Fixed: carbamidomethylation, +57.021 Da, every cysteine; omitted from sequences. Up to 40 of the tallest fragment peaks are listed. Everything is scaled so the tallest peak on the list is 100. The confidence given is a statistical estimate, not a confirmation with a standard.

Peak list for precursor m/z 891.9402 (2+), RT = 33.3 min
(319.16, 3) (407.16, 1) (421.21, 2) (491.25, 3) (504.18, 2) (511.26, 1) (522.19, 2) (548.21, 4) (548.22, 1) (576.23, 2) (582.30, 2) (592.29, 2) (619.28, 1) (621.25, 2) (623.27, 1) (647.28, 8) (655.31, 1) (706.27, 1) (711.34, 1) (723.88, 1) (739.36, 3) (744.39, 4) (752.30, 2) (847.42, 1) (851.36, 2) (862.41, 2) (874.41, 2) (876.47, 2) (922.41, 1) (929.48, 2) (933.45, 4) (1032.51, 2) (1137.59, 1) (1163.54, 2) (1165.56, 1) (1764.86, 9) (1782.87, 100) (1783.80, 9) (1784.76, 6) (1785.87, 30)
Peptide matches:
* CKGSDVGGIAVFTATDGK	0.90
Modified residues: only the fixed ones | Theoretical neutral mass: 1781.8618 Da | Error: +2.3 ppm | Matched intensity: 55% | Observed mass: 1781.866 Da | Order taken from the database: C1-D5, G7-I9, A10-V11, A14-T15, D16-K18
Marked peaks: 319.16 [y3]; 491.25 [y5]; 548.21 [b5]; 592.29 [y6]; 647.28 [b6]; 739.36 [y7]; 874.41 [b9]; 1782.87 [parent]
Apparently also in the isolation window: YGDADVMVAGGAEAAVCK, charge 2, m/z 892.40; its peaks: 851.36 [b8]; 862.41 [y9]; 933.45 [y10]; 1032.51 [y11]

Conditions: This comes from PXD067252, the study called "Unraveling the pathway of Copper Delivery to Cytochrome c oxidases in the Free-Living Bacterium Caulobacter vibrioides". The biological material was derived from Caulobacter vibrioides NA1000. Experimental condition: strain: NA1000; material: whole cells. Protease: trypsin. Analysis was carried out on timsTOF Pro.